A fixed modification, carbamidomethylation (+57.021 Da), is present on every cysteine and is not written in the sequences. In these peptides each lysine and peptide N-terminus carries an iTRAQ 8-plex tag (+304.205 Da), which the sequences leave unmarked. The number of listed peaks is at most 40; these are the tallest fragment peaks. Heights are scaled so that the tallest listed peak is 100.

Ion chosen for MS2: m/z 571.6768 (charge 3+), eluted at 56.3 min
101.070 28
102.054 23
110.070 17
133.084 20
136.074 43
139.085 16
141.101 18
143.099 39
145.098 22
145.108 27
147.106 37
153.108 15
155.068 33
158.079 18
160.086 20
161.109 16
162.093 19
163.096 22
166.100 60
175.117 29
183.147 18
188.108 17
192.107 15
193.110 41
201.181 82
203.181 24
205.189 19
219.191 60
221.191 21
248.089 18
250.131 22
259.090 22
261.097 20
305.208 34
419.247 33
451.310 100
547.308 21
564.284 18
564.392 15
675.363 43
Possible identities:
1. NQQLVDFLK: 0.98
Modifications: only the fixed ones; Theoretical neutral mass: 1712.0082 Da; Precursor error: +0.2 ppm; Share of listed intensity explained: 18%; Backbone bonds with an ion: 4 of 8; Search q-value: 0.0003; Source protein: Cullin-associated NEDD8-dissociated protein 1 (Cand1, Q9VKY2); Neutral mass: 1712.009 Da; Order not fixed by the main ion series: N1-Q2, L4-F7
Assigned peaks:
101.070 28 imm Q
102.054 23 ?
110.070 17 ?
133.084 20 ?
136.074 43 ?
139.085 16 ?
141.101 18 ?
143.099 39 ?
145.098 22 ?
145.108 27 ?
147.106 37 ?
153.108 15 ?
155.068 33 ?
158.079 18 ?
160.086 20 ?
161.109 16 ?
162.093 19 ?
163.096 22 ?
166.100 60 ?
175.117 29 ?
183.147 18 ?
188.108 17 ?
192.107 15 ?
193.110 41 ?
201.181 82 ?
203.181 24 ?
205.189 19 ?
219.191 60 ?
221.191 21 ?
248.089 18 ?
250.131 22 ?
259.090 22 ?
261.097 20 ?
305.208 34 ?
419.247 33 ?
451.310 100 y1
547.308 21 b2
564.284 18 ?
564.392 15 y2
675.363 43 b3

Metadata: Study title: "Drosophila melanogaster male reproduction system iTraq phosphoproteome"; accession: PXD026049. Organism(s): Drosophila melanogaster. The peptides result from digestion with trypsin. Measured on Q Exactive HF (HCD).